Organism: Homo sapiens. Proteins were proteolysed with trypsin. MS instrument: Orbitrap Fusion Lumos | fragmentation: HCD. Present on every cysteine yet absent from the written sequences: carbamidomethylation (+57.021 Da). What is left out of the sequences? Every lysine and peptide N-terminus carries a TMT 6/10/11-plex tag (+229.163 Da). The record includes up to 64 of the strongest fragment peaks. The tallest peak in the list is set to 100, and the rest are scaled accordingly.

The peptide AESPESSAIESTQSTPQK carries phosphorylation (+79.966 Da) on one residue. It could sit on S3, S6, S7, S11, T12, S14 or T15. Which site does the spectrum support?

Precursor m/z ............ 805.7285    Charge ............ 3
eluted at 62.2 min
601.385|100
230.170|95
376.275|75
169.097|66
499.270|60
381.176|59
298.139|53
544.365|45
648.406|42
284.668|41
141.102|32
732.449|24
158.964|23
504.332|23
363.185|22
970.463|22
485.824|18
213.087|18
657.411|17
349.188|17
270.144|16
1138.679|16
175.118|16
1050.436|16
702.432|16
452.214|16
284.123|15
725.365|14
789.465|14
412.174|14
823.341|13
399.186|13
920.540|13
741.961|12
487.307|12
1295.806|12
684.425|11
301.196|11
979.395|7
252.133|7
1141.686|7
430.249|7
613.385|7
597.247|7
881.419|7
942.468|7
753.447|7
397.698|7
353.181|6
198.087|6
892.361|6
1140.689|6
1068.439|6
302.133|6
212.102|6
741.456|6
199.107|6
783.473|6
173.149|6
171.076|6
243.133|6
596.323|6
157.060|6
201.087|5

Ion(s) b3 at 597.247 and b5 at 823.341: match for S3, no match for S6. Checked against b3 at 597.247 and b5 at 823.341: S3 fits, no fit for S7. b3 at 597.247, b5 at 823.341 and b8 at 1068.439 will fit S3 but will not fit S11. The modification resides on S3; written in full, AES[+79.9663]PESSAIESTQSTPQK.

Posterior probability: 99%
Explained peaks:
376.275 y1
504.332 y2
601.385 y3
301.196 y3++
702.432 y4
789.465 y5
430.249 b2
597.247 b3
823.341 b5
1068.439 b8
487.307 y2-NH3
684.425 y4-H2O
499.270 b3-H3PO4
596.323 b4-H3PO4
725.365 b5-H3PO4
892.361 b6-H2O
979.395 b7-H2O
970.463 b8-H3PO4
1050.436 b8-H2O
230.170 intact tag